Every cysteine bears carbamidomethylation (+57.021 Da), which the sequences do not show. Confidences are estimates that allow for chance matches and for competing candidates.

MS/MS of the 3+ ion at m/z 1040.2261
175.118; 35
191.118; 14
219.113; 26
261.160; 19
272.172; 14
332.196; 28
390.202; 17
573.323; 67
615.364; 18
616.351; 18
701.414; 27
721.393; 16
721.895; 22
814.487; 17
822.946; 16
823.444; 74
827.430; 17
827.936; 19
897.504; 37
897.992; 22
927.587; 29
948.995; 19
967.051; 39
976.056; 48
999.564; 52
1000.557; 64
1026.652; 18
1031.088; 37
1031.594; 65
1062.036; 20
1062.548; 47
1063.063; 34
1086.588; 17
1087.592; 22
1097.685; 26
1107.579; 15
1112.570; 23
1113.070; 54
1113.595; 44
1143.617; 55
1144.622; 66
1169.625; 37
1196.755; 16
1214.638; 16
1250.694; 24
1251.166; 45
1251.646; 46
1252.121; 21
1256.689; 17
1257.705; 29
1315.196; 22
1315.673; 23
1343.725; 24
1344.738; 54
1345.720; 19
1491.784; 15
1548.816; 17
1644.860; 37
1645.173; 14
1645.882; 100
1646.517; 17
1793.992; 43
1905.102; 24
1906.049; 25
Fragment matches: 191.118 = a2; 219.113 = b2; 332.196 = b3; 573.323 = y5; 701.414 = y6; 814.487 = y7; 897.504 = y16^2+; 927.587 = y8; 1026.652 = y9; 1097.685 = y10; 1196.755 = y11; 1214.638 = y21^2+; 1793.992 = y16
Top candidate: AFLLM(ox)VSQYQQPQENEVAVLLKPISEK
Match confidence: very likely, 90%
Mods: oxidation on M5
Elemental formula: C141H228N34O43S
Precursor error: +4.6 ppm
Cleavages seen: 11 of 26
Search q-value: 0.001
Protein's organism: Mus musculus
Further peaks fit a co-eluting peptide: TFGGAPGFSLGSPLSSPVFPR (2+, m/z 1039.54): 175.118 = y1; 272.172 = y2; 615.364 = y5; 999.564 = y9; 1086.588 = y10; 1143.617 = y11; 1256.689 = y12; 1343.725 = y13; 1644.860 = y16

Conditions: The sample was obtained from Mus musculus. Sample details: material: tibialis anterior muscle (pooled); extract: diGly (K-ε-GG) ubiquitin remnant peptide enrichment. Digestion enzyme: trypsin. Instrument used: Orbitrap Fusion Lumos. Fragmentation used: HCD.